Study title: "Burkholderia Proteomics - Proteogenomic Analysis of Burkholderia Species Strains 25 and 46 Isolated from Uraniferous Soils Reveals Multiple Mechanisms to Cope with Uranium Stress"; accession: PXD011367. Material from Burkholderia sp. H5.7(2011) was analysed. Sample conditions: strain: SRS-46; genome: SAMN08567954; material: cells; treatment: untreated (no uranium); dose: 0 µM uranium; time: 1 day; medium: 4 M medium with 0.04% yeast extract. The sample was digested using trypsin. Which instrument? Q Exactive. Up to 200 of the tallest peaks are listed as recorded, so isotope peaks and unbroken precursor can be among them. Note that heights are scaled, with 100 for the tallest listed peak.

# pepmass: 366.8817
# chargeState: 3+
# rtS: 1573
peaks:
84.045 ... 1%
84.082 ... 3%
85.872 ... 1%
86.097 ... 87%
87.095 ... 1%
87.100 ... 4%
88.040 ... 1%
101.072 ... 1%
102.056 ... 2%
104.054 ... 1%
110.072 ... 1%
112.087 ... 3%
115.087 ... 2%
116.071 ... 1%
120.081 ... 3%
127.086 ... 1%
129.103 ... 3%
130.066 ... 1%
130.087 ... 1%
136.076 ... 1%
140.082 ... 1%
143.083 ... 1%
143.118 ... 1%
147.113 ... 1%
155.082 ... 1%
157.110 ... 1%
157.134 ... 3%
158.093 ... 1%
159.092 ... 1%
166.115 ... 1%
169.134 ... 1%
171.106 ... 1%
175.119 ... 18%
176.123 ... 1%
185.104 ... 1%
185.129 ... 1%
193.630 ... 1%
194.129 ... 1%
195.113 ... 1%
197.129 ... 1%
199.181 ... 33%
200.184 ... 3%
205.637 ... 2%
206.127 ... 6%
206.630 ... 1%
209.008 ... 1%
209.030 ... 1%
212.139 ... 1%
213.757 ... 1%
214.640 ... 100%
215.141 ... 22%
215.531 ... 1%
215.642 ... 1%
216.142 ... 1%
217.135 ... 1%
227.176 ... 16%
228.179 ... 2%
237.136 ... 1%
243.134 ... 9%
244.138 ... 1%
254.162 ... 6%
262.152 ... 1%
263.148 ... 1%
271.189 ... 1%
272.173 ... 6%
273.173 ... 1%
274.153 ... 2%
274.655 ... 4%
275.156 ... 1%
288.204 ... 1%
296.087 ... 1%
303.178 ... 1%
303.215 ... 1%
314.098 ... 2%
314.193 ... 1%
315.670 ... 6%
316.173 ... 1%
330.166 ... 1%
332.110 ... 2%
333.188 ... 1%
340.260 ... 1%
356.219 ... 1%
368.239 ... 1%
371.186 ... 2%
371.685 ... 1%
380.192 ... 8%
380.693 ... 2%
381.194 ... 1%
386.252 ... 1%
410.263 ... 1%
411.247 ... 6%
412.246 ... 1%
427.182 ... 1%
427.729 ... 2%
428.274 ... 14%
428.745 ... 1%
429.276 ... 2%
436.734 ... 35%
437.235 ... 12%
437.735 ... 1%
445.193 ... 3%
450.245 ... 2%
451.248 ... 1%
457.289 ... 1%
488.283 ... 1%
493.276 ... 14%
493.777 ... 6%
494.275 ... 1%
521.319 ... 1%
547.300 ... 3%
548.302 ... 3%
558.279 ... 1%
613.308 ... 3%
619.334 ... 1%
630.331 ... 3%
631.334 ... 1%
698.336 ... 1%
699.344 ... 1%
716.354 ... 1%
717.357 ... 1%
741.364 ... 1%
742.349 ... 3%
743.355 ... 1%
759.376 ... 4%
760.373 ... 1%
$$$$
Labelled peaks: y1 +R 175.12; y2^2 +R 166.12; y3 +P 428.27; y3^2 214.64; y5 +SD 630.33; y5^2 315.67; y6 +E 759.38; y6^2 380.19; y7^2 +I 436.73; y8^2 +L 493.28; b2 +LL 227.18; b3 +I 340.26; y1-H2O 157.11; y1-NH3 158.09; y2-NH3 314.19; y3-H2O 410.26; y3-NH3 411.25; y3-NH3^2 206.13; y4-H2O^2 263.15; y5-NH3 613.31; y6-H2O 741.36; y6-NH3 742.35; y6-H2O^2 371.19; y7-H2O^2 427.73; a2 199.18; internal IE-CO 215.14; internal IE 243.13; internal PR 254.16; internal ESD-H2O 314.10; internal IES 330.17; internal ESD 332.11; internal LIE 356.22; internal IESD 445.19; imm E-H2O 84.05; imm L/I 86.10; imm D 88.04; imm E 102.06; imm R-NH3 112.09; imm L/I iso1 87.10; y1 iso1 176.12; a2 iso1 200.18; y3-NH3^2 iso1 206.63; b2 iso1 228.18; internal IE iso1 244.14; y5^2 iso1 316.17; y6-H2O^2 iso1 371.69; y6^2 iso1 380.69; y6^2 iso2 381.19; y3 iso1 429.28; y7^2 iso1 437.24; y7^2 iso2 437.74; y8^2 iso1 493.78; y8^2 iso2 494.28; y5 iso1 631.33; y6-NH3 iso1 743.36; y6 iso1 760.37
Ranked matches:
  LLIESDPRR - very strong, 99%
Mods: none
Formula: C47H83N15O15
Calculated monoisotopic mass: 1097.6193 Da
Mass error: +3.6 ppm
Observed mass: 1097.623 Da
Residues whose order the peaks leave open: S5-D6